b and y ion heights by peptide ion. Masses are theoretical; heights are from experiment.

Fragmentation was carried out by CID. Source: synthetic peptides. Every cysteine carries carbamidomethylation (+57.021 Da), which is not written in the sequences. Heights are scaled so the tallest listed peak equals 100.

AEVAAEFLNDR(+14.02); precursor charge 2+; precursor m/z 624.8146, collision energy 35
189.1346 = 23 y1+
201.0870 = 14 b2+
300.1554 = 30 b3+
304.1616 = 15 y2+
339.6821 = 7 y5++
371.1925 = 27 b4+
404.2034 = 6 y6++
418.2045 = 82 y3+
439.7220 = 4 y7++
442.2296 = 45 b5+
475.2405 = 8 y8++
524.7747 = 100 y9++
531.2885 = 99 y4+
571.2722 = 73 b6+
589.2960 = 42 y10++
678.3569 = 93 y5+
718.3406 = 42 b7+
807.3995 = 89 y6+
831.4247 = 70 b8+
878.4366 = 54 y7+
945.4677 = 24 b9+
949.4738 = 55 y8+
1048.5422 = 11 y9+
1060.4945 = 23 b10+
1177.5848 = 1 y10+

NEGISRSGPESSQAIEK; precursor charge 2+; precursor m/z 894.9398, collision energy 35
276.1554 = 9 y2+
301.1143 = 11 b3+
389.2395 = 18 y3+
414.1983 = 7 b4+
460.2766 = 17 y4+
494.7509 = 2 y9++
501.2303 = 2 b5+
523.2617 = 2 y10++
557.7598 = 2 b11++
588.3351 = 6 y5+
601.2758 = 6 b12++
657.3315 = 26 b6+
665.3051 = 10 b13++
675.3672 = 12 y6+
688.3442 = 11 y13++
700.8237 = 39 b14++
744.3635 = 20 b7+
757.3657 = 9 b15++
762.3992 = 37 y7+
773.3970 = 100 y15++
801.3849 = 28 b8+
821.8870 = 20 b16++
837.9183 = 9 y16++
898.4377 = 1 b9+
988.4946 = 16 y9+
1027.4803 = 55 b10+
1045.5160 = 13 y10+
1114.5123 = 17 b11+
1132.5481 = 27 y11+
1201.5443 = 15 b12+
1288.6492 = 2 y12+
1329.6029 = 35 b13+
1375.6812 = 12 y13+
1400.6400 = 38 b14+
1488.7653 = 2 y14+
1513.7241 = 59 b15+
1545.7867 = 2 y15+
1642.7667 = 22 b16+

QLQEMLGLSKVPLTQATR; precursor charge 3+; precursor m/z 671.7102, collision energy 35
242.1499 = 1 b2+
347.2037 = 2 y3+
370.2085 = 1 b3+
393.7271 = 35 y7++
443.2613 = 7 y8++
475.2623 = 3 y4+
499.2511 = 3 b4+
507.3087 = 5 y9++
550.8248 = 5 y10++
564.8077 = 8 b10++
576.3100 = 11 y5+
607.3668 = 5 y11++
614.3419 = 15 b11++
630.2916 = 3 b5+
635.8775 = 12 y12++
662.8683 = 5 b12++
689.3940 = 5 y6+
692.4196 = 9 y13++
743.3756 = 2 b6+
757.9398 = 8 y14++
769.9342 = 1 b14++
786.4468 = 100 y7+
822.4611 = 11 y15++
869.4820 = 2 b16++
885.5153 = 10 y8+
886.4904 = 35 y16++
913.4811 = 3 b8+
943.0324 = 2 y17++
1000.5132 = 3 b9+
1128.6082 = 2 b10+
1227.6765 = 3 b11+

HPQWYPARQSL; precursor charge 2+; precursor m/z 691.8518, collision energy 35
235.1190 = 29 b2+
347.1925 = 1 y3+
503.2936 = 2 y4+
518.7592 = 1 b8++
549.2568 = 2 b4+
574.3307 = 2 y5+
574.7960 = 5 y9++
582.7885 = 3 b9++
623.3224 = 100 y10++
626.3045 = 11 b10++
671.3835 = 19 y6+
712.3202 = 3 b5+
834.4468 = 10 y7+
1020.5261 = 34 y8+
1148.5847 = 46 y9+
1245.6375 = 5 y10+

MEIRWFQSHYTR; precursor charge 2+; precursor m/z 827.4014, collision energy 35
439.2299 = 2 y3+
530.2755 = 3 b4+
576.2889 = 3 y4+
608.2900 = 3 b9++
640.8178 = 1 y9++
663.3209 = 4 y5+
689.8217 = 4 b10++
697.3598 = 100 y10++
716.3549 = 1 b5+
740.3455 = 2 b11++
791.3795 = 4 y6+
863.4233 = 1 b6+
938.4479 = 6 y7+
991.4818 = 3 b7+
1078.5139 = 3 b8+
1124.5272 = 13 y8+
1215.5728 = 3 b9+
1479.6838 = 2 b11+